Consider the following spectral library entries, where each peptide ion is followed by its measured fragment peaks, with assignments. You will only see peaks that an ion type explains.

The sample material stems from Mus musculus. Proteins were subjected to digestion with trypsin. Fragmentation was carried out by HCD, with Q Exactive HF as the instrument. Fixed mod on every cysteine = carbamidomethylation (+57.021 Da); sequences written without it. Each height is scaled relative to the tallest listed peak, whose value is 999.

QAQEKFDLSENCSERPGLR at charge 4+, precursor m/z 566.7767
  (120.081, 964) <immonium F>
  (133.043, 243) <immonium C(cam)>
  (158.092, 269) <y(1)-NH3>
  (175.119, 999) <y(1)>
  (182.093, 338) <b(2)-H2O>
  (183.077, 239) <b(2)-NH3>
  (200.103, 252) <b(2)>
  (310.151, 181) <b(3)-H2O>
  (311.135, 263) <b(3)-NH3>
  (425.251, 133) <y(4)-NH3>
  (439.193, 242) <b(4)-H2O>
  (442.278, 783) <y(4)>
  (544.767, 168) <y(9)²⁺>
  (545.268, 215) <y(9)²⁺ 13C>
  (609.287, 159) <y(10)²⁺>
  (652.805, 339) <y(11)²⁺>
  (709.347, 179) <y(12)²⁺>
  (709.848, 183) <y(12)²⁺ 13C>
  (766.859, 218) <y(13)²⁺>
  (797.428, 163) <y(7)-NH3>
  (830.368, 338) <b(7)-NH3>
  (840.395, 170) <y(14)²⁺>
Assignment confidence: 99%